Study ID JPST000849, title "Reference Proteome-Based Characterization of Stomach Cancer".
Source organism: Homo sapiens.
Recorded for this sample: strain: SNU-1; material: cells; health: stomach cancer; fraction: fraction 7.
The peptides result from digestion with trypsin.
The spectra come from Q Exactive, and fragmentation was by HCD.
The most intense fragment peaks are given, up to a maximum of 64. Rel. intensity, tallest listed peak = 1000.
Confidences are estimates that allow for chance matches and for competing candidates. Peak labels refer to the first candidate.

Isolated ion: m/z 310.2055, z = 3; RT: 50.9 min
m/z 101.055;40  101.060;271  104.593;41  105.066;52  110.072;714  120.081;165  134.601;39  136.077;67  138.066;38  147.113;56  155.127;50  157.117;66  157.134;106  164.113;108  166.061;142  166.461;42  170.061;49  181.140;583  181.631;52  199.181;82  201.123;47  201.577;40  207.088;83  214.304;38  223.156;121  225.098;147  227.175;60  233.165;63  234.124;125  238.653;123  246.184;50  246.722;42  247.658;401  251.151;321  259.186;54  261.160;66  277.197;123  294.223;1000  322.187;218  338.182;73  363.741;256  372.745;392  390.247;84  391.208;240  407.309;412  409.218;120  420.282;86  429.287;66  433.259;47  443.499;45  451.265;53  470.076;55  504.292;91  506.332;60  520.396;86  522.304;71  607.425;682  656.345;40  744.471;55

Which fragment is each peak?
y2: 294.223
imm(H): 110.072
y5: 607.425
y1: 181.140
y3: 407.309
y6++: 372.745
int. LH: 251.151
y6-H2O++: 363.741
b4-H2O: 391.208
b3: 322.187
int. HS: 225.098
y2-NH3: 277.197
int. LH-CO: 223.156
b4: 409.218
y1-NH3: 164.113
a2: 157.134
b5-H2O: 504.292
y7-H2O++: 420.282
y4: 520.396
int. HS-H2O: 207.088
int. LL-CO: 199.181
int. LHS: 338.182
b5: 522.304
y7++: 429.287
int. LL: 227.175
int. LHSL: 451.265
int. SL: 201.123

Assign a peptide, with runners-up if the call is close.
1) ALHSLLLR(+6)	99%

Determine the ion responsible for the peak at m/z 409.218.
At m/z 409.218 the ion is b4, which denotes the first 4 residues (ALHS), charge 1+.

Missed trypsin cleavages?
Missed sites: 0.

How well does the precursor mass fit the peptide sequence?
Calculated m/z 310.2060 implies an error of -1.6 ppm.

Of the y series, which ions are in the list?
y1, y2, y3, y4, y5, y6 and y7.